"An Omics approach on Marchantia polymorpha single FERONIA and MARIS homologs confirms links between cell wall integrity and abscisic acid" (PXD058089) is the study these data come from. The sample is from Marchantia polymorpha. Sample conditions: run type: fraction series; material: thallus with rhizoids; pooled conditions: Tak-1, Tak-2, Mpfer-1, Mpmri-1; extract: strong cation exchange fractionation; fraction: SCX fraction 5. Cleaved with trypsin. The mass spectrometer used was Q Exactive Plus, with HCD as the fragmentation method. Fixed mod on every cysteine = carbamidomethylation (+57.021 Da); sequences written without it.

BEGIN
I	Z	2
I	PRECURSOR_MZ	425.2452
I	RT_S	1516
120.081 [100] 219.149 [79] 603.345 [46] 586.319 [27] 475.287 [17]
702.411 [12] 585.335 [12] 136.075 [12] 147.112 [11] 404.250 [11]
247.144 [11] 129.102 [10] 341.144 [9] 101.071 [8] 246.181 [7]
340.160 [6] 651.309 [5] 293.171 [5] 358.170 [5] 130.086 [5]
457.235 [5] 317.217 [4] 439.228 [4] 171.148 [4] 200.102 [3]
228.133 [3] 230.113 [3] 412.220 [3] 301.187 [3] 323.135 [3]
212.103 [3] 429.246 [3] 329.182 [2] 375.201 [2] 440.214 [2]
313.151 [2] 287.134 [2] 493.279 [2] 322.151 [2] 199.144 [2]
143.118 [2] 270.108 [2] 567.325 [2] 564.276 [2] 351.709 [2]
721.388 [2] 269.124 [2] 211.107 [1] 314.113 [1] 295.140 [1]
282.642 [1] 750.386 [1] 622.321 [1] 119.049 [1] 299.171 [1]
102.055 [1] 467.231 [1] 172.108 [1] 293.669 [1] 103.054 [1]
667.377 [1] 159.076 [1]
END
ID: FVQASAVK [near certain]
PTMs: none | Calculated mass: 848.4756 Da | Intensity explained: 82% | Backbone bonds with an ion: 7 of 7 | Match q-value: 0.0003 | Residues whose order the peaks leave open: none
Marked peaks: [(147.112, "y1 +K"), (246.181, "y2 +V"), (317.217, "y3 +A"), (404.250, "y4 +S"), (475.287, "y5 +A"), (603.345, "y6 +Q"), (702.411, "y7 +V"), (351.709, "y7²⁺"), (247.144, "b2 +FV"), (375.201, "b3 +Q"), (129.102, "y1-H2O"), (130.086, "y1-NH3"), (585.335, "y6-H2O"), (586.319, "y6-NH3"), (293.171, "y6-H2O²⁺"), (219.149, "a2"), (159.076, "int AS"), (172.108, "int QA-CO"), (200.102, "int QA"), (212.103, "int ASA-H2O"), (228.133, "int VQ"), (230.113, "int ASA"), (269.124, "int QAS-H2O"), (287.134, "int QAS"), (299.171, "int VQA"), (329.182, "int ASAV"), (358.170, "int QASA"), (101.071, "immonium Q"), (120.081, "immonium F")]